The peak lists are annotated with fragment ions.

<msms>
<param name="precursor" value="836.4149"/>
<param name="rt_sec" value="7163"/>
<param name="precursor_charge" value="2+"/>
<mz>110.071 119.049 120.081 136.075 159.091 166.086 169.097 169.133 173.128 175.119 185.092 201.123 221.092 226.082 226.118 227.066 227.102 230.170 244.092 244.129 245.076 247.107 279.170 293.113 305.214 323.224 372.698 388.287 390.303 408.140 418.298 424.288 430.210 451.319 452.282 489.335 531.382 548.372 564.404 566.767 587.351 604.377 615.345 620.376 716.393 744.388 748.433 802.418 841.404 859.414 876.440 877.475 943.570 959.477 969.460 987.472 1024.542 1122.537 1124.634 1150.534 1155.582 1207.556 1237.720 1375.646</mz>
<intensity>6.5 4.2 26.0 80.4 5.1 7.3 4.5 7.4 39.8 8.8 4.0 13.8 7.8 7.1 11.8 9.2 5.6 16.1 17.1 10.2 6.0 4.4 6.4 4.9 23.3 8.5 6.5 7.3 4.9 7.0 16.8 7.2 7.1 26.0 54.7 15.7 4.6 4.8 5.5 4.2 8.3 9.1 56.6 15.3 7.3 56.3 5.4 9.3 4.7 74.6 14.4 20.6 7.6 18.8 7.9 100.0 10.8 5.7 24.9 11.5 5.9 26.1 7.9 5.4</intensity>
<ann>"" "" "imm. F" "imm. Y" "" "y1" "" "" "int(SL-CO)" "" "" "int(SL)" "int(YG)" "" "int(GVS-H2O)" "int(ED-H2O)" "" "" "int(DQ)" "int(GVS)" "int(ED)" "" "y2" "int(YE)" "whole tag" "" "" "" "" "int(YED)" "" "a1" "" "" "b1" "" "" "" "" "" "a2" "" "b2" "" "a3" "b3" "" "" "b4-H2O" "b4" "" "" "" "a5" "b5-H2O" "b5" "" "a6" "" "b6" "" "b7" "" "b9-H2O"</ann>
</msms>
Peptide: [TMTpro]-FYEDQYGVSLF
Posterior probability: 0.99
Molecular formula: C74[13C]7H111N13[15N]2O23; Mass error: -0.0 ppm; Share of listed intensity explained: 69%; Bonds covered: 9 of 10; Protein match: Protein Niban 2 (Niban2, Q8R1F1); Position in protein: 31-41; Species: Mus musculus; Observed mass: 1670.815 Da; Specificity: one end was not made by the enzyme; Order taken from the database: V8-S9

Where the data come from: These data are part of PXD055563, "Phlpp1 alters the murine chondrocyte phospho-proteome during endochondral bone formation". Organism of origin: Mus musculus. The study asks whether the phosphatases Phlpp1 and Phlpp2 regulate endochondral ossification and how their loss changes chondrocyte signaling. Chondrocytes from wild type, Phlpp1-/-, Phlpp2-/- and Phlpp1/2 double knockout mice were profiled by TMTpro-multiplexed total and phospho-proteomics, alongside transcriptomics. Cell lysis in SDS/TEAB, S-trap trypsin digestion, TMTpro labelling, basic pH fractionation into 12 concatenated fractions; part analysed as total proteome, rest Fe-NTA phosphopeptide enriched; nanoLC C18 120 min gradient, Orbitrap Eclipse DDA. Sample conditions: material: chondrocytes; extract: total protein (unenriched); fraction: 04. The sample was digested using trypsin.